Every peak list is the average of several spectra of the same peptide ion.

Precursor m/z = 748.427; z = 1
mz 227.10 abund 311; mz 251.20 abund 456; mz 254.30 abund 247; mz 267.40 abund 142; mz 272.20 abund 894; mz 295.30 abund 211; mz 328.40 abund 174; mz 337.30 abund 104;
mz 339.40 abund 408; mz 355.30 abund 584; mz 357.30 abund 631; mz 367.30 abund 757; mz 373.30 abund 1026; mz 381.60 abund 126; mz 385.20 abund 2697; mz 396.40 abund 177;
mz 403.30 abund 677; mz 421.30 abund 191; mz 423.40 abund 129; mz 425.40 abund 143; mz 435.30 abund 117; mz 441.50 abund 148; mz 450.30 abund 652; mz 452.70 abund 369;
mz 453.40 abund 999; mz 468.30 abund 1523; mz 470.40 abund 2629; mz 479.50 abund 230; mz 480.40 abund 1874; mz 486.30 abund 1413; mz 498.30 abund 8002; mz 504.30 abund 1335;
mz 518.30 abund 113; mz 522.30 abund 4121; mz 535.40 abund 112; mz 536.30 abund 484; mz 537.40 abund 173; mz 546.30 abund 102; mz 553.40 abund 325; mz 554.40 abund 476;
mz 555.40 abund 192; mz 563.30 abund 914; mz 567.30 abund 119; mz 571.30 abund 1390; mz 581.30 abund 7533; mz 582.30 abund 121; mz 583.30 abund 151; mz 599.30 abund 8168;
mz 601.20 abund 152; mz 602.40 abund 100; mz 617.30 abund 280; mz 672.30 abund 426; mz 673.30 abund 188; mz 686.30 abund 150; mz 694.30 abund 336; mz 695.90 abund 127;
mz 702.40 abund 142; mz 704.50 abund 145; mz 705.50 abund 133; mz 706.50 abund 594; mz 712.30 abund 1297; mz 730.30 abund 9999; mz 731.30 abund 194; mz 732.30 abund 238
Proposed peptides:
* LITGLTM 0.95
Mods: none | Elemental formula: C33H61N7O10S | Matched intensity: 70% | Backbone bonds with an ion: 4 of 6 | Stretches of unproven order: T3-G4
Labelled peaks:
mz 227.10 abund 311 (?); mz 251.20 abund 456 (?); mz 254.30 abund 247 (?); mz 267.40 abund 142 (?); mz 272.20 abund 894 (?); mz 295.30 abund 211 (?); mz 328.40 abund 174 (?); mz 337.30 abund 104 (?);
mz 339.40 abund 408 (?); mz 355.30 abund 584 (?); mz 357.30 abund 631 (?); mz 367.30 abund 757 (?); mz 373.30 abund 1026 (?); mz 381.60 abund 126 (?); mz 385.20 abund 2697 (b4); mz 396.40 abund 177 (?);
mz 403.30 abund 677 (?); mz 421.30 abund 191 (?); mz 423.40 abund 129 (?); mz 425.40 abund 143 (?); mz 435.30 abund 117 (?); mz 441.50 abund 148 (?); mz 450.30 abund 652 (?); mz 452.70 abund 369 (?);
mz 453.40 abund 999 (?); mz 468.30 abund 1523 (?); mz 470.40 abund 2629 (a5); mz 479.50 abund 230 (?); mz 480.40 abund 1874 (b5-H2O); mz 486.30 abund 1413 (?); mz 498.30 abund 8002 (b5); mz 504.30 abund 1335 (y5-H2O);
mz 518.30 abund 113 (?); mz 522.30 abund 4121 (y5); mz 535.40 abund 112 (?); mz 536.30 abund 484 (?); mz 537.40 abund 173 (?); mz 546.30 abund 102 (?); mz 553.40 abund 325 (?); mz 554.40 abund 476 (?);
mz 555.40 abund 192 (?); mz 563.30 abund 914 (?); mz 567.30 abund 119 (?); mz 571.30 abund 1390 (a6); mz 581.30 abund 7533 (b6-H2O); mz 582.30 abund 121 (b6-H2O isotope); mz 583.30 abund 151 (?); mz 599.30 abund 8168 (b6);
mz 601.20 abund 152 (?); mz 602.40 abund 100 (?); mz 617.30 abund 280 (?); mz 672.30 abund 426 (?); mz 673.30 abund 188 (?); mz 686.30 abund 150 (?); mz 694.30 abund 336 (?); mz 695.90 abund 127 (?);
mz 702.40 abund 142 (?); mz 704.50 abund 145 (?); mz 705.50 abund 133 (?); mz 706.50 abund 594 (?); mz 712.30 abund 1297 (?); mz 730.30 abund 9999 (parent-H2O); mz 731.30 abund 194 (?); mz 732.30 abund 238 (?)

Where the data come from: This sample is of Rattus norvegicus origin. Method used for fragmentation: CID. The fragment scans are low resolution (about ±0.5 m/z).